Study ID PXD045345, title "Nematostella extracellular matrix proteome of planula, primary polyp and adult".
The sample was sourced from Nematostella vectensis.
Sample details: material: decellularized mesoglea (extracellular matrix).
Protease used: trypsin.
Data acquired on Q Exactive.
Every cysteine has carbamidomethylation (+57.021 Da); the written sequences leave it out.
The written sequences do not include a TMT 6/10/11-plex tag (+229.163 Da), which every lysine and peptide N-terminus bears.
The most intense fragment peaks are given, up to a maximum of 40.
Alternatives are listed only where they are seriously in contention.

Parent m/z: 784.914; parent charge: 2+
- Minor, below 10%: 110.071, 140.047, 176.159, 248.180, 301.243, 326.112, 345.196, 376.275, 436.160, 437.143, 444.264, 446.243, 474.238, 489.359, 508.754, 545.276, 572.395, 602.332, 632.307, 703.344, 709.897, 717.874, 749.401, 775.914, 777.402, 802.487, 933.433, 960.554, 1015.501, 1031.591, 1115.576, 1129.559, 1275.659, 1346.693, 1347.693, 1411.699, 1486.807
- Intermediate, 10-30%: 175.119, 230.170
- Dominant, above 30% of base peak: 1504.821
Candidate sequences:
#1 DEASATEM[+15.9949]LK - 0.90
Mods: oxidation on M8
Share of listed intensity explained: 24%
Bonds covered: 8 of 9
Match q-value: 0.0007
Protein match: Spectrin beta chain (NEMVEDRAFT_v1g165235, A7S1C0)
Protein's organism: Nematostella vectensis
Precursor neutral mass: 1567.813 Da
Peak assignments: 230.17: whole tag | 345.20: b1 | 376.28: y1 | 446.24: a2 | 474.24: b2 | 489.36: y2 | 545.28: b3 | 572.40: y3-CH4SO | 632.31: b4 | 703.34: b5 | 775.91: precursor-H2O 2+ | 802.49: y5-CH4SO | 933.43: b7 | 960.55: y7-CH4SO | 1031.59: y8-CH4SO | 1129.56: b9-CH4SO